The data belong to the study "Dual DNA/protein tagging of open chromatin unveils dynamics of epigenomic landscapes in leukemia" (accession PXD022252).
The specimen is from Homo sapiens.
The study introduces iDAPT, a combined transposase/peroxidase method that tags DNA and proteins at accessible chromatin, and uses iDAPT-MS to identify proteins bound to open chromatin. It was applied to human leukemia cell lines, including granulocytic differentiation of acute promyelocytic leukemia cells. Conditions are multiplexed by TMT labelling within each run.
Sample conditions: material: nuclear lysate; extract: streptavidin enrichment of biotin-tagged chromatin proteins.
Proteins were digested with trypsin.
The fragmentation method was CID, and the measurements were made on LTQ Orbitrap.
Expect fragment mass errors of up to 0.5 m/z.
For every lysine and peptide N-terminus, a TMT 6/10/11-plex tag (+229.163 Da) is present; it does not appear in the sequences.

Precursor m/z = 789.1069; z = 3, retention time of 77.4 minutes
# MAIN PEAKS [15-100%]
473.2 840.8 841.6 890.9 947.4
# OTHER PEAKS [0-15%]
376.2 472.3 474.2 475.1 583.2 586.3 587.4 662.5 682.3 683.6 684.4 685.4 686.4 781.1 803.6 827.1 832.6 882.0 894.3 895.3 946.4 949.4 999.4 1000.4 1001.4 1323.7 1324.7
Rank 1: MEDPTPVPNIEEVVLPK, probability 99%
Elemental formula: C101[13C]8H179N21[15N]2O32S
Monoisotopic mass: 2364.3016 Da
Bonds covered: 6 of 16
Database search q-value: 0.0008
Protein match: SWI/SNF complex subunit SMARCC1 (SMARCC1, Q92922)
Protein's organism: Homo sapiens
Residues whose order the peaks leave open: M1-V7, P8-I10, E11-V13
Interpreted peaks: {"y1": 376.2, "y2": 473.2, "y2 isotope": 474.2, "y3": 586.3, "y3 isotope": 587.4, "b10 2+": 662.5, "y4": 685.4, "y4 isotope": 686.4, "b13 2+": 840.8, "b14 2+": 890.9, "b15 2+": 947.4, "b7": 999.4, "b7 isotope": 1000.4, "b10": 1323.7}